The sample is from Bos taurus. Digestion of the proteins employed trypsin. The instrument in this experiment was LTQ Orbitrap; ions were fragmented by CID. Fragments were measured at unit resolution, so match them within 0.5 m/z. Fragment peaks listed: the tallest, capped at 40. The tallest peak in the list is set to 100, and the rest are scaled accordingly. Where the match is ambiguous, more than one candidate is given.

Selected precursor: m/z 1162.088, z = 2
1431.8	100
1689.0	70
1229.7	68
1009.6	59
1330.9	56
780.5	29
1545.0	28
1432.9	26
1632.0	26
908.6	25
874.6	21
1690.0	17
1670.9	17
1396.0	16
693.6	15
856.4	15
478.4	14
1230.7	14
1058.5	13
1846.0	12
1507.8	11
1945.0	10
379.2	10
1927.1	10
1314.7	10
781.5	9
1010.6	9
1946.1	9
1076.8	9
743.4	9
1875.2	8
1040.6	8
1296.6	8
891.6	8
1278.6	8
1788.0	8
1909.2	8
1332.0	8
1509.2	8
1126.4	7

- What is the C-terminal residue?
  Arginine [R].

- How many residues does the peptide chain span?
  Its length is 22 residues.

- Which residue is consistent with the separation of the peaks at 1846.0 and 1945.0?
  It works out to 99.0, which fits valine (V) (residue mass 99.1).

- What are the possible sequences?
  LSFTSVGSLTTGYTQSSQVFGR
Confidence in the match: very high, 99%

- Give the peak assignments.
  379.2 = y(3)+ +FGR, 478.4 = y(4)+ +V, 693.6 = y(6)+ +SQ, 780.5 = y(7)+ +S, 908.6 = y(8)+ +Q, 1009.6 = y(9)+ +T, 1229.7 = y(11)+ +GY, 1330.9 = y(12)+ +T, 1431.8 = y(13)+ +T, 1545.0 = y(14)+ +L, 1632.0 = y(15)+ +S, 1689.0 = y(16)+ +G, 1788.0 = y(17)+ +V, 1875.2 = y(18)+ +S, 1314.7 = b(13)+, 1846.0 = b(18)+, 1945.0 = b(19)+ +V, 891.6 = y(8)-NH3+, 1670.9 = y(16)-H2O+, 874.6 = b(9)-H2O+, 1927.1 = b(19)-H2O+, 781.5 = y(7)+ 13C, 1010.6 = y(9)+ 13C, 1230.7 = y(11)+ 13C, 1332.0 = y(12)+ 13C, 1432.9 = y(13)+ 13C, 1690.0 = y(16)+ 13C, 1946.1 = b(19)+ 13C

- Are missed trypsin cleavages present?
  None present.

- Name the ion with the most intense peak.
  m/z 1431.8 is y(13)+: the last 13 residues (TTGYTQSSQVFGR), charge 1+.

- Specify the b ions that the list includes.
  b13, b18 and b19.